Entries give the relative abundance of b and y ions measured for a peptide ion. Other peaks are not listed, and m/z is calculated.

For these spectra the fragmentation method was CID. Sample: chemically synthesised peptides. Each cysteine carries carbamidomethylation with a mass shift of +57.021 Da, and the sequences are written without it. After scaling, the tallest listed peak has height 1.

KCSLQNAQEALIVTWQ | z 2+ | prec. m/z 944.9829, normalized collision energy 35
moz 289.133; h 0.01; label b2
moz 333.156; h 0.20; label y2
moz 376.165; h 0.02; label b3
moz 434.203; h 0.30; label y3
moz 489.249; h 0.05; label b4
moz 530.248; h 0.03; label b9^2
moz 533.272; h 0.31; label y4
moz 565.767; h 0.03; label b10^2
moz 617.308; h 0.08; label b5
moz 622.309; h 0.11; label b11^2
moz 646.356; h 0.20; label y5
moz 678.851; h 0.18; label b12^2
moz 728.385; h 0.14; label b13^2
moz 731.350; h 0.08; label b6
moz 759.440; h 0.11; label y6
moz 778.909; h 0.25; label b14^2
moz 802.388; h 0.16; label b7
moz 830.477; h 0.16; label y7
moz 871.948; h 1.00; label b15^2
moz 930.446; h 0.17; label b8
moz 959.520; h 0.17; label y8
moz 1059.489; h 0.14; label b9
moz 1087.578; h 0.14; label y9
moz 1130.526; h 0.21; label b10
moz 1158.615; h 0.07; label y10
moz 1243.610; h 0.48; label b11
moz 1272.658; h 0.13; label y11
moz 1356.694; h 0.76; label b12
moz 1400.717; h 0.03; label y12
moz 1455.762; h 0.89; label b13
moz 1513.801; h 0.02; label y13
moz 1556.810; h 0.31; label b14
moz 1600.833; h 0.01; label y14
moz 1742.889; h 0.05; label b15
moz 1760.864; h 0.01; label y15

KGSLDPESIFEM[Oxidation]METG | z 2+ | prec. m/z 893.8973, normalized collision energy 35
moz 273.156; h 0.01; label b3
moz 306.130; h 0.01; label y3
moz 386.240; h 0.04; label b4
moz 437.170; h 0.04; label y4
moz 464.243; h 0.02; label b9^2
moz 501.267; h 0.35; label b5
moz 584.205; h 0.09; label y5
moz 598.320; h 0.02; label b6
moz 602.298; h 0.05; label b11^2
moz 675.816; h 0.20; label b12^2
moz 713.248; h 0.09; label y6
moz 727.362; h 0.22; label b7
moz 741.336; h 0.23; label b13^2
moz 805.857; h 1.00; label b14^2
moz 814.394; h 0.12; label b8
moz 856.381; h 0.84; label b15^2
moz 860.316; h 0.25; label y7
moz 927.478; h 0.66; label b9
moz 973.401; h 0.05; label y8
moz 1060.433; h 0.07; label y9
moz 1074.547; h 0.31; label b10
moz 1189.475; h 0.01; label y10
moz 1203.589; h 0.23; label b11
moz 1286.528; h 0.29; label y11
moz 1350.625; h 0.19; label b12
moz 1401.555; h 0.03; label y12
moz 1481.665; h 0.12; label b13
moz 1514.639; h 0.01; label y13
moz 1601.671; h 0.01; label y14
moz 1610.708; h 0.05; label b14
moz 1658.692; h 0.01; label y15

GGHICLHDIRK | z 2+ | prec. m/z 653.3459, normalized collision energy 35
moz 252.109; h 0.18; label b3
moz 263.116; h 0.01; label b5^2
moz 303.214; h 0.05; label y2
moz 319.658; h 0.01; label b6^2
moz 365.193; h 0.21; label b4
moz 388.187; h 0.05; label b7^2
moz 391.238; h 0.01; label y6^2
moz 416.298; h 0.62; label y3
moz 445.701; h 0.01; label b8^2
moz 471.253; h 0.04; label y7^2
moz 502.243; h 0.05; label b9^2
moz 525.224; h 0.20; label b5
moz 527.795; h 0.05; label y8^2
moz 531.325; h 0.69; label y4
moz 580.293; h 0.30; label b10^2
moz 596.324; h 1.00; label y9^2
moz 624.835; h 0.08; label y10^2
moz 638.308; h 0.27; label b6
moz 668.384; h 0.14; label y5
moz 775.367; h 0.10; label b7
moz 781.468; h 0.14; label y6
moz 890.394; h 0.84; label b8
moz 941.499; h 0.62; label y7
moz 1003.478; h 0.09; label b9
moz 1054.583; h 0.12; label y8
moz 1159.579; h 0.05; label b10
moz 1191.641; h 0.01; label y9

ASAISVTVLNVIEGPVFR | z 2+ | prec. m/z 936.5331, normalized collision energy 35
moz 322.187; h 0.04; label y2
moz 343.198; h 0.01; label b4
moz 421.256; h 0.01; label y3
moz 430.230; h 0.01; label b5
moz 518.309; h 0.23; label y4
moz 529.298; h 0.02; label b6
moz 575.330; h 1.00; label y5
moz 630.346; h 0.01; label b7
moz 672.388; h 0.01; label y12^2
moz 704.373; h 0.31; label y6
moz 729.414; h 0.05; label b8
moz 765.438; h 0.01; label y14^2
moz 817.457; h 0.24; label y7
moz 821.980; h 0.01; label y15^2
moz 842.498; h 0.05; label b9
moz 857.499; h 0.01; label y16^2
moz 901.015; h 0.01; label y17^2
moz 916.525; h 0.06; label y8
moz 956.541; h 0.02; label b10
moz 1030.568; h 0.21; label y9
moz 1055.609; h 0.15; label b11
moz 1143.652; h 0.22; label y10
moz 1168.694; h 0.11; label b12
moz 1242.720; h 0.05; label y11
moz 1297.736; h 0.31; label b13
moz 1343.768; h 0.07; label y12
moz 1354.758; h 0.09; label b14
moz 1442.837; h 0.01; label y13
moz 1451.810; h 0.01; label b15
moz 1529.869; h 0.02; label y14
moz 1550.879; h 0.04; label b16
moz 1642.953; h 0.01; label y15
moz 1697.947; h 0.02; label b17

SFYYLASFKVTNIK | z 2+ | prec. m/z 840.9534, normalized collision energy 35
moz 235.108; h 0.01; label b2
moz 260.197; h 0.02; label y2
moz 374.240; h 0.10; label y3
moz 398.171; h 0.09; label b3
moz 425.263; h 0.02; label y7^2
moz 475.287; h 0.09; label y4
moz 504.298; h 0.01; label y9^2
moz 554.279; h 0.03; label b9^2
moz 561.234; h 0.06; label b4
moz 574.356; h 0.06; label y5
moz 642.372; h 0.10; label y11^2
moz 654.337; h 0.23; label b11^2
moz 674.318; h 0.11; label b5
moz 702.451; h 0.27; label y6
moz 711.359; h 0.77; label b12^2
moz 723.903; h 0.17; label y12^2
moz 745.356; h 0.05; label b6
moz 767.901; h 0.11; label b13^2
moz 797.437; h 0.18; label y13^2
moz 832.388; h 0.44; label b7
moz 849.519; h 0.05; label y7
moz 936.551; h 0.19; label y8
moz 979.456; h 1.00; label b8
moz 1007.588; h 0.31; label y9
moz 1107.551; h 0.03; label b9
moz 1120.672; h 0.13; label y10
moz 1206.619; h 0.08; label b10
moz 1283.736; h 0.05; label y11
moz 1307.667; h 0.28; label b11
moz 1421.710; h 0.12; label b12
moz 1446.799; h 0.02; label y12
moz 1534.794; h 0.04; label b13

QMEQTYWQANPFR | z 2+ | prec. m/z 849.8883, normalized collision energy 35
moz 260.106; h 0.02; label b2
moz 322.187; h 0.03; label y2
moz 389.149; h 0.05; label b3
moz 419.240; h 0.79; label y3
moz 517.208; h 0.05; label b4
moz 533.283; h 0.62; label y4
moz 541.264; h 0.01; label y8^2
moz 604.320; h 0.55; label y5
moz 618.255; h 0.05; label b5
moz 655.817; h 0.02; label y10^2
moz 720.339; h 0.07; label y11^2
moz 732.379; h 0.67; label y6
moz 781.319; h 0.15; label b6
moz 785.859; h 0.03; label y12^2
moz 918.458; h 1.00; label y7
moz 967.398; h 0.12; label b7
moz 1081.521; h 0.38; label y8
moz 1095.456; h 0.12; label b8
moz 1166.494; h 0.16; label b9
moz 1182.569; h 0.29; label y9
moz 1280.536; h 0.33; label b10
moz 1310.628; h 0.15; label y10
moz 1377.589; h 0.01; label b11
moz 1439.670; h 0.17; label y11
moz 1524.658; h 0.05; label b12
moz 1570.711; h 0.01; label y12

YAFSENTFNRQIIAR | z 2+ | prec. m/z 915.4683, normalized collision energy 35
moz 359.240; h 0.15; label y3
moz 382.176; h 0.05; label b3
moz 469.208; h 0.04; label b4
moz 472.324; h 0.15; label y4
moz 509.301; h 0.05; label y8^2
moz 559.825; h 0.15; label y9^2
moz 598.251; h 0.08; label b5
moz 600.383; h 0.36; label y5
moz 615.781; h 0.05; label b10^2
moz 616.847; h 1.00; label y10^2
moz 679.810; h 0.18; label b11^2
moz 681.368; h 0.08; label y11^2
moz 712.294; h 0.04; label b6
moz 724.884; h 0.19; label y12^2
moz 736.352; h 0.07; label b12^2
moz 756.484; h 0.05; label y6
moz 792.894; h 0.02; label b13^2
moz 798.418; h 0.27; label y13^2
moz 813.341; h 0.04; label b7
moz 828.412; h 0.06; label b14^2
moz 833.937; h 0.13; label y14^2
moz 870.527; h 0.06; label y7
moz 960.410; h 0.04; label b8
moz 1017.595; h 0.05; label y8
moz 1074.453; h 0.03; label b9
moz 1118.643; h 0.04; label y9
moz 1230.554; h 0.19; label b10
moz 1232.686; h 0.04; label y10
moz 1358.612; h 0.15; label b11
moz 1361.728; h 0.01; label y11
moz 1448.760; h 0.01; label y12
moz 1471.696; h 0.21; label b12
moz 1584.781; h 0.18; label b13
moz 1595.829; h 0.01; label y13
moz 1655.818; h 0.57; label b14
moz 1666.866; h 0.01; label y14

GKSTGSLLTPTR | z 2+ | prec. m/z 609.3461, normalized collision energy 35
moz 175.119; h 0.02; label y1
moz 186.124; h 0.13; label b2
moz 273.156; h 0.07; label b3
moz 276.167; h 0.06; label y2
moz 316.174; h 0.02; label b7^2
moz 373.219; h 0.55; label y3
moz 374.203; h 0.15; label b4
moz 394.237; h 0.02; label y7^2
moz 423.240; h 0.05; label b9^2
moz 431.225; h 0.11; label b5
moz 473.272; h 0.04; label y9^2
moz 474.267; h 0.56; label y4
moz 516.788; h 0.11; label y10^2
moz 518.257; h 0.08; label b6
moz 580.835; h 0.07; label y11^2
moz 587.351; h 0.82; label y5
moz 631.341; h 0.20; label b7
moz 700.435; h 0.26; label y6
moz 744.425; h 0.25; label b8
moz 787.467; h 0.26; label y7
moz 844.489; h 0.39; label y8
moz 845.473; h 0.41; label b9
moz 942.525; h 0.04; label b10
moz 945.536; h 0.41; label y9
moz 1032.568; h 1.00; label y10
moz 1043.573; h 0.08; label b11

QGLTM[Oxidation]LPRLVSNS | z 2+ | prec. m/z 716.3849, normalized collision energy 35
moz 220.093; h 0.02; label y2
moz 299.171; h 0.07; label b3
moz 307.125; h 0.13; label y3
moz 338.193; h 0.01; label y6^2
moz 400.219; h 0.06; label b4
moz 406.193; h 0.07; label y4
moz 443.261; h 0.03; label y8^2
moz 457.250; h 0.04; label b8^2
moz 513.792; h 0.19; label b9^2
moz 519.277; h 0.07; label y5
moz 547.254; h 0.07; label b5
moz 563.326; h 0.28; label b10^2
moz 567.303; h 0.23; label y10^2
moz 606.842; h 0.17; label b11^2
moz 652.356; h 0.25; label y12^2
moz 660.339; h 0.44; label b6
moz 663.864; h 0.50; label b12^2
moz 675.378; h 0.36; label y6
moz 757.391; h 0.08; label b7
moz 772.431; h 1.00; label y7
moz 885.515; h 0.29; label y8
moz 913.492; h 0.14; label b8
moz 1026.576; h 0.09; label b9
moz 1032.551; h 0.22; label y9
moz 1125.645; h 0.33; label b10
moz 1133.598; h 0.24; label y10
moz 1212.677; h 0.07; label b11
moz 1246.682; h 0.03; label y11
moz 1303.704; h 0.02; label y12
moz 1326.720; h 0.01; label b12

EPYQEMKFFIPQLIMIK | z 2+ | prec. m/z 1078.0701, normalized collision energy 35
moz 390.166; h 0.01; label b3
moz 391.237; h 0.08; label y3
moz 478.304; h 0.01; label y8^2
moz 504.321; h 0.05; label y4
moz 518.225; h 0.03; label b4
moz 527.239; h 0.01; label b8^2
moz 617.405; h 0.04; label y5
moz 625.372; h 0.01; label y10^2
moz 647.267; h 0.03; label b5
moz 689.420; h 0.02; label y11^2
moz 745.464; h 0.01; label y6
moz 754.940; h 0.01; label y12^2
moz 769.871; h 0.01; label b12^2
moz 778.308; h 0.08; label b6
moz 819.461; h 0.03; label y13^2
moz 826.413; h 0.04; label b13^2
moz 842.517; h 1.00; label y7
moz 883.491; h 0.28; label y14^2
moz 906.403; h 0.09; label b7
moz 948.475; h 0.05; label b15^2
moz 955.601; h 0.25; label y8
moz 965.022; h 0.30; label y15^2
moz 1005.017; h 0.05; label b16^2
moz 1013.549; h 0.59; label y16^2
moz 1053.471; h 0.13; label b8
moz 1102.669; h 0.30; label y9
moz 1200.539; h 0.11; label b9
moz 1249.738; h 0.40; label y10
moz 1313.623; h 0.36; label b10
moz 1377.833; h 0.19; label y11
moz 1410.676; h 0.01; label b11
moz 1508.873; h 0.15; label y12
moz 1538.735; h 0.02; label b12
moz 1637.916; h 0.05; label y13
moz 1651.819; h 0.02; label b13
moz 1764.903; h 0.05; label b14
moz 1765.974; h 0.06; label y14
moz 1895.943; h 0.02; label b15
moz 1929.038; h 0.01; label y15

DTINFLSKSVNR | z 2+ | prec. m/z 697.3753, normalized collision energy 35
moz 217.082; h 0.05; label b2
moz 289.162; h 0.13; label y2
moz 330.166; h 0.05; label b3
moz 388.230; h 0.16; label y3
moz 402.240; h 0.03; label y7^2
moz 444.209; h 0.11; label b4
moz 460.248; h 0.07; label b8^2
moz 475.262; h 0.71; label y4
moz 503.764; h 0.02; label b9^2
moz 532.796; h 0.55; label y9^2
moz 553.298; h 0.02; label b10^2
moz 589.338; h 0.59; label y10^2
moz 591.277; h 0.32; label b5
moz 603.357; h 0.39; label y5
moz 610.320; h 0.06; label b11^2
moz 639.862; h 0.92; label y11^2
moz 690.389; h 1.00; label y6
moz 704.361; h 0.08; label b6
moz 791.393; h 0.08; label b7
moz 803.473; h 1.00; label y7
moz 919.488; h 0.03; label b8
moz 950.542; h 0.54; label y8
moz 1006.520; h 0.09; label b9
moz 1064.585; h 0.60; label y9
moz 1105.589; h 0.09; label b10
moz 1177.669; h 0.04; label y10
moz 1219.632; h 0.08; label b11
moz 1278.716; h 0.01; label y11

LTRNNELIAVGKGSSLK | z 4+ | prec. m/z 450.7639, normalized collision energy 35
moz 147.113; h 0.01; label y1
moz 186.124; h 0.02; label b3^2
moz 207.131; h 0.01; label y6^3
moz 215.139; h 0.02; label b2
moz 226.138; h 0.01; label y7^3
moz 243.145; h 0.01; label b4^2
moz 246.145; h 0.01; label y5^2
moz 259.161; h 0.01; label y8^3
moz 260.197; h 0.01; label y2
moz 282.840; h 0.01; label y9^3
moz 300.167; h 0.03; label b5^2
moz 310.192; h 0.01; label y6^2
moz 320.534; h 0.07; label y10^3
moz 338.703; h 0.06; label y7^2
moz 347.229; h 0.04; label y3
moz 358.229; h 0.06; label y11^3
moz 364.688; h 0.32; label b6^2
moz 371.240; h 0.02; label b3
moz 388.237; h 0.14; label y8^2
moz 401.243; h 0.01; label y12^3
moz 421.230; h 0.13; label b7^2
moz 423.756; h 0.40; label y9^2
moz 434.261; h 0.05; label y4
moz 437.258; h 0.09; label b12^3
moz 439.258; h 0.05; label y13^3
moz 477.272; h 0.01; label y14^3
moz 477.772; h 0.02; label b8^2
moz 480.298; h 0.98; label y10^2
moz 485.276; h 0.03; label b14^3
moz 485.283; h 0.03; label b4
moz 491.282; h 0.04; label y5
moz 513.291; h 0.01; label b9^2
moz 514.286; h 0.03; label b15^3
moz 529.306; h 0.30; label y15^3
moz 536.840; h 1.00; label y11^2
moz 551.981; h 0.04; label b16^3
moz 562.988; h 0.63; label y16^3
moz 591.336; h 0.01; label b11^2
moz 599.326; h 0.03; label b5
moz 601.361; h 0.09; label y12^2
moz 619.377; h 0.02; label y6
moz 655.383; h 0.01; label b12^2
moz 658.383; h 0.01; label y13^2
moz 676.399; h 0.04; label y7
moz 715.404; h 0.01; label y14^2
moz 727.410; h 0.01; label b14^2
moz 728.369; h 0.09; label b6
moz 770.926; h 0.02; label b15^2
moz 775.467; h 0.01; label y8
moz 827.468; h 0.01; label b16^2
moz 841.453; h 0.04; label b7
moz 846.504; h 0.02; label y9
moz 954.537; h 0.01; label b8
moz 959.588; h 0.01; label y10
moz 1025.574; h 0.01; label b9
moz 1124.642; h 0.01; label b10

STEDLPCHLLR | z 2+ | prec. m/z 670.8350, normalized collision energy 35
moz 189.087; h 0.01; label b2
moz 288.203; h 0.03; label y2
moz 318.130; h 0.01; label b3
moz 349.692; h 0.01; label y5^2
moz 398.218; h 0.09; label y6^2
moz 401.287; h 0.04; label y3
moz 433.157; h 0.11; label b4
moz 454.760; h 0.12; label y7^2
moz 512.274; h 0.07; label y8^2
moz 527.237; h 0.01; label b9^2
moz 538.346; h 0.05; label y4
moz 546.241; h 0.07; label b5
moz 576.795; h 0.13; label y9^2
moz 627.319; h 0.05; label y10^2
moz 643.293; h 0.02; label b6
moz 698.377; h 0.05; label y5
moz 795.429; h 1.00; label y6
moz 803.324; h 0.01; label b7
moz 908.513; h 0.13; label y7
moz 940.383; h 0.03; label b8
moz 1023.540; h 0.08; label y8
moz 1053.467; h 0.04; label b9
moz 1152.583; h 0.03; label y9
moz 1166.551; h 0.06; label b10